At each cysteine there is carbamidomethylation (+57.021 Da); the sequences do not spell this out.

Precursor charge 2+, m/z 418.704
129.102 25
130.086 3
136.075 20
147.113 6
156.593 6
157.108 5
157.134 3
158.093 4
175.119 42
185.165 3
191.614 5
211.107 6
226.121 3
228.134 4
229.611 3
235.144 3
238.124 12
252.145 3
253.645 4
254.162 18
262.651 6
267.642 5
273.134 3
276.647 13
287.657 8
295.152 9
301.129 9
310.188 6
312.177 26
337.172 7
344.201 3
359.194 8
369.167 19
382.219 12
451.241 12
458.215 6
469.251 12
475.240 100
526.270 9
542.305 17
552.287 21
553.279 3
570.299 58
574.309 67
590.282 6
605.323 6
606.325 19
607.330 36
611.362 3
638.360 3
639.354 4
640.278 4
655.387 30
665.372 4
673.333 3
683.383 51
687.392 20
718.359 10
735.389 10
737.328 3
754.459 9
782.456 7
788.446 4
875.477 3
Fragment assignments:
129.102 y1-H2O+
130.086 y1-NH3+
147.113 y1+
337.172 y6-CH4SO++
369.167 y6++
640.278 y5+
673.333 y6-CH4SO+
737.328 y6+
Best candidate: VPMM(+15.99)TNK, probability 45%; else VPM(+15.99)MTNK, probability 40%
The fragments leave the site open.
Organism: Dicentrarchus labrax
Measured neutral mass: 835.393 Da
Likely interfering peptide: RPQSTLVYHR, 3+, precursor 419.57. Ions: y1+ 175.119, b2+ 254.162, y2+ 312.177, b3+ 382.219, b4+ 469.251, y3+ 475.240, b5+ 570.299, y4+ 574.309, b6+ 683.383, y5+ 687.392, b7+ 782.456, y6+ 788.446, y7+ 875.477

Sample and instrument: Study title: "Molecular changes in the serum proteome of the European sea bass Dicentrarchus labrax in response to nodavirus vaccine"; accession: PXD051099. Sample source (organism): Dicentrarchus labrax. Sample details: material: blood serum. The protease used was trypsin. MS/MS acquired on Orbitrap Exploris 480.